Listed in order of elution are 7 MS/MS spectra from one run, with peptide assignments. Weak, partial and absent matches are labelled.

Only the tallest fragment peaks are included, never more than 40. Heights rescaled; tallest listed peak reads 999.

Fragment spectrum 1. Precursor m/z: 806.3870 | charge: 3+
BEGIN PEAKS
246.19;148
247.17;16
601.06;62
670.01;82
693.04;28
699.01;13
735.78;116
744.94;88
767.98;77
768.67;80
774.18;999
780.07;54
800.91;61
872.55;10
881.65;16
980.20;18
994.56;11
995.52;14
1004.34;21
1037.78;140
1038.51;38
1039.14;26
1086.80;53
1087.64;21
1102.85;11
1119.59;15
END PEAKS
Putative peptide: EEAVDRTAPAAAETTNESETVPK selected as M+1
Conf.: 85%
Modifications: none
Chemical formula: C99H162N28O42
Matched intensity: 10%
Organism: Mus musculus
Fragment ions: y9 1004.34, b20^2 1037.78, b21^2 1086.80

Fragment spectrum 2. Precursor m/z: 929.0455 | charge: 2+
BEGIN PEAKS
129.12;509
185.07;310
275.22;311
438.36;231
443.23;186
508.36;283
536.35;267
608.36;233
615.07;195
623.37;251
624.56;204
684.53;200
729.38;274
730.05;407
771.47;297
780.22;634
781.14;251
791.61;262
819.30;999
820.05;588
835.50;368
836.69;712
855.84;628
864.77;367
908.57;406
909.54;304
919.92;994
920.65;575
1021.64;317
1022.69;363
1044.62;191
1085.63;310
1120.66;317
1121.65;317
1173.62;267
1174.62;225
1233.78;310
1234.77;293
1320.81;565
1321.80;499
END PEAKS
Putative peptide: LALTHSLVLHYGLYKK selected as M+1
Conf.: 99%
Modifications: none
Chemical formula: C89H142N22O21
Matched intensity: 61%
Organism: Mus musculus
Fragment ions: y2 275.22, y3 438.36, y5 608.36, y6 771.47, y7 908.57, y8 1021.64, y9 1120.66, y10 1233.78, y11 1320.81, y12^2 729.38, y13^2 780.22, y14^2 836.69, b2 185.07, b5 536.35, b6 623.37, b8 835.50, b10 1085.63, b14^2 791.61, y1-H2O 129.12, a5 508.36, precursor-H2O^2 919.92, y7 iso1 909.54, y10 iso1 1234.77, y11 iso1 1321.80

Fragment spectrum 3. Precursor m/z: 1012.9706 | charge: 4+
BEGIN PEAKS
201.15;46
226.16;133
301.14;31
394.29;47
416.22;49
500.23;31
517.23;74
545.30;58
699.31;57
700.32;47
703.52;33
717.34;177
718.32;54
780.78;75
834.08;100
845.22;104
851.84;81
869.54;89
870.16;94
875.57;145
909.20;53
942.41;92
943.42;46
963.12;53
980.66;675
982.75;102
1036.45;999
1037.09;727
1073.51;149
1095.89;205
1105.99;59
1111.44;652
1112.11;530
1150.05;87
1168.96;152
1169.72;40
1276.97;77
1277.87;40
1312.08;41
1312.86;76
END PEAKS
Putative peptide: AETDQGDPQPAPCDAPAGHPEPEPPARAPTASADSELNLK selected as M+1
Conf.: 80%
Runners-up: AETDQGDPQ[Deamidated]PAPCDAPAGHPEPEPPARAPTASADSELNLK - 5%
Organism: Mus musculus
Fragment ions, taking the likeliest candidate: y6 703.52, y19^2 982.75, y21^2 1095.89, y25^2 1276.97, y25^3 851.84, y26^2 1312.08, y26^3 875.57, y31^3 1036.45, y33^3 1111.44, y35^3 1168.96, b2 201.15, b5 545.30, b7 717.34, b9 942.41, b7-H2O 699.31, a5 517.23, y17^2 or y26-H2O^3 869.54, b7 iso1 718.32, b9 iso1 943.42

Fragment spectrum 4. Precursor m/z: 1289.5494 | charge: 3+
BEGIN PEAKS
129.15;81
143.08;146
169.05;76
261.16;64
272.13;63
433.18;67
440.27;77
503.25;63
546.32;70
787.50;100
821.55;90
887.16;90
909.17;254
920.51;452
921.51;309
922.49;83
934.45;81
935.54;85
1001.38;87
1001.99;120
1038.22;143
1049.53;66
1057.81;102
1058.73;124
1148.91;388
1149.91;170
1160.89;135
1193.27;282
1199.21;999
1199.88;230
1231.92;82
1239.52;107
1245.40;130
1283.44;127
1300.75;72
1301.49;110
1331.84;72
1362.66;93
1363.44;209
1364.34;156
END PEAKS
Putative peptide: AAEPASSSDTDDDDNLFLTQHDPQDMDLCSQLENK selected as M+1
Conf.: 85%
Modifications: none
Chemical formula: C157H241N43O67S2
Matched intensity: 36%
Organism: Mus musculus
Fragment ions: y2 261.16, y4 503.25, y7 821.55, y8 934.45, y9 1049.53, y15^2 887.16, y17^2 1001.38, y18^2 1057.81, y21^2 1245.40, y32^3 1199.21, b2 143.08, b3 272.13, b5 440.27, y1-H2O 129.15, precursor-H2O^3 1283.44

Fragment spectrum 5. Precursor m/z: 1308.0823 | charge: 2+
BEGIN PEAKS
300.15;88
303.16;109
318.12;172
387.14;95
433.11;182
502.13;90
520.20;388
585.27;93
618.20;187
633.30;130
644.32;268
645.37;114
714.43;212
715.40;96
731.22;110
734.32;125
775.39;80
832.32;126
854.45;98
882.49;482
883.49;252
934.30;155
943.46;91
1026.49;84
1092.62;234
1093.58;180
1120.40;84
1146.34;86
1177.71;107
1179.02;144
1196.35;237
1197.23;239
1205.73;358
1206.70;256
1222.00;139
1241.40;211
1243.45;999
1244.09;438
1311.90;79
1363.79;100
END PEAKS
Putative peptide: IWEREPAPLLSAQYETLSDS[Phospho]DD
Conf.: 70%
Runners-up: IWEREPAPLLSAQYETLS[Phospho]DSDD - 25%
Organism: Mus musculus
Fragment ions, taking the likeliest candidate: y5 618.20, y6 731.22, y7 832.32, b2 300.15, b4 585.27, b5 714.43, b7 882.49, b9 1092.62, b10 1205.73, b12 1363.79, y3-H3PO4 318.12, y4-H3PO4 433.11, y5-H3PO4 520.20, y6-H3PO4 633.30, y7-H3PO4 734.32, y9-H3PO4 1026.49, a7 854.45, a10 1177.71, b5 iso1 715.40, b7 iso1 883.49, b9 iso1 1093.58, b10 iso1 1206.70

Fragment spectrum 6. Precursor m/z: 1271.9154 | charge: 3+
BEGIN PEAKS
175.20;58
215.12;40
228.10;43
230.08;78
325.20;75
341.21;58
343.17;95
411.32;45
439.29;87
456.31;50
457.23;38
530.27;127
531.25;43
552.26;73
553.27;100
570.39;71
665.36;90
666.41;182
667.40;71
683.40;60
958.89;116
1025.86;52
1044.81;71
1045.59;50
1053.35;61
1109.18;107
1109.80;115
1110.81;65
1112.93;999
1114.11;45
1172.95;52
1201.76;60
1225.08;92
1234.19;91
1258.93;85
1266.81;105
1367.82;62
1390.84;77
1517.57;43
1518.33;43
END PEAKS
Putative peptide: QTLINIPALNDSDSEVEDISEIESNRSFS[Phospho]PEER
Conf.: 35%
Runners-up: QTLINIPALNDSDSEVEDISEIES[Phospho]NRSFSPEER - 15%; QTLINIPALNDSDSEVEDIS[Phospho]EIESNRSFSPEER - 10%; QTLINIPALNDS[Phospho]DSEVEDISEIESNRSFSPEER - 10%
Fragment ions, taking the likeliest candidate: y1 175.20, y4 530.27, b2 230.08, b3 343.17, b4 456.31, b5 570.39, b6 683.40, b3-H2O 325.20, b4-NH3 439.29, b5-NH3 553.27, b6-H2O 665.36, b6-NH3 666.41, a13 1367.82, y21-H2O^2 or y21-NH3^2 1258.93, y4 iso1 531.25, b6-NH3 iso1 667.40

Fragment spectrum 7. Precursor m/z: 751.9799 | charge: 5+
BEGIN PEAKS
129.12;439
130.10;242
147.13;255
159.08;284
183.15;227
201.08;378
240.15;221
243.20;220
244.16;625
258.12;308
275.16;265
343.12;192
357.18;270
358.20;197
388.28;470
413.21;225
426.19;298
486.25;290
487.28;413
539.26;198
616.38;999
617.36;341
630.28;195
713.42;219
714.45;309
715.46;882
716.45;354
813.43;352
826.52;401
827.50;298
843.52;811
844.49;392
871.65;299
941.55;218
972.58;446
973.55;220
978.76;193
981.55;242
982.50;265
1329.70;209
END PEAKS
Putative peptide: EANELQQWITEKEAALTNEEVGADLEQVEVLQK selected as M+1
Conf.: 85%
Modifications: none
Chemical formula: C162H260N42O60
Matched intensity: 78%
Organism: Mus musculus
Fragment ions: y1 147.13, y2 275.16, y3 388.28, y4 487.28, y4^2 244.16, y5 616.38, y6 715.46, y7 843.52, y8 972.58, y13^2 714.45, b2 201.08, b7 813.43, b15^2 871.65, b17^2 978.76, y1-H2O 129.12, y2-NH3 258.12, y7-NH3 826.52, b2-H2O 183.15, b4-H2O 426.19, b5-H2O 539.26, b8-NH3 982.50, b8-H2O or y26^3 981.55, immonium W 159.08, y5 iso1 617.36, y6 iso1 716.45, y7 iso1 844.49, y8 iso1 973.55

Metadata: This sample is of Mus musculus origin. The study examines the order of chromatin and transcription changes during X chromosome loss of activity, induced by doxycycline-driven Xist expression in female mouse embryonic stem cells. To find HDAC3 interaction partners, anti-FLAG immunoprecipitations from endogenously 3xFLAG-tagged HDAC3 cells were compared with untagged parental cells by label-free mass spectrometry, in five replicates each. Sample conditions: strain: TX1072 female embryonic stem cell line or derived clone; material: embryonic stem cell nuclear extract; extract: anti-FLAG immunoprecipitation, on-bead digest. The protein sample was treated with trypsin for digestion. Fragmentation: HCD; instrument: Orbitrap Fusion. Expect fragment mass errors of up to 0.5 m/z.